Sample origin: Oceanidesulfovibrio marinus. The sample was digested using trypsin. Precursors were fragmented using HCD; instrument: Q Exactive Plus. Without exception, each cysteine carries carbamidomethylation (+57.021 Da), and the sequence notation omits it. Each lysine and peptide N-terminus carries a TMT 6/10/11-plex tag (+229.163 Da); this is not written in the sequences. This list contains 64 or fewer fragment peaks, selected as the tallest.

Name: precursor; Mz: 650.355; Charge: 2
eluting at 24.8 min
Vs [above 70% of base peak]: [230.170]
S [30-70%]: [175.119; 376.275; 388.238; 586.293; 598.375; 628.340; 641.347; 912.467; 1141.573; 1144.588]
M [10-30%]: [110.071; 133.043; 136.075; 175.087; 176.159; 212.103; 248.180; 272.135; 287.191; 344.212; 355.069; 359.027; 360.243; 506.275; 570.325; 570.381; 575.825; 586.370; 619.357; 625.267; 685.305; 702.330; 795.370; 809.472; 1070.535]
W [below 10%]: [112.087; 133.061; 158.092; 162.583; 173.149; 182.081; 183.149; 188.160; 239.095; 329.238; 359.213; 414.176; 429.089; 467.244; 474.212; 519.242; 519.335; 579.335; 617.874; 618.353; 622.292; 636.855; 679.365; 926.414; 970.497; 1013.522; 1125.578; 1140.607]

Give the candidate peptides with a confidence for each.
GTDYVFRGR (confidence 90%)

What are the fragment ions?
230.170 whole tag; 388.238 b2; 175.119 y1; 912.467 b6; 641.347 p-H2O++; 360.243 a2; 287.191 b1; 136.075 immonium Y; 1125.578 b8; 158.092 y1-NH3; 112.087 immonium R-NH3; 1013.522 y8

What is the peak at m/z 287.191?
m/z 287.191 is identified as b1, representing the first residue (G), charge 1+.

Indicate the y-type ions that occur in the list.
y1 and y8.

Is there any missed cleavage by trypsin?
Missed after R7; count 1.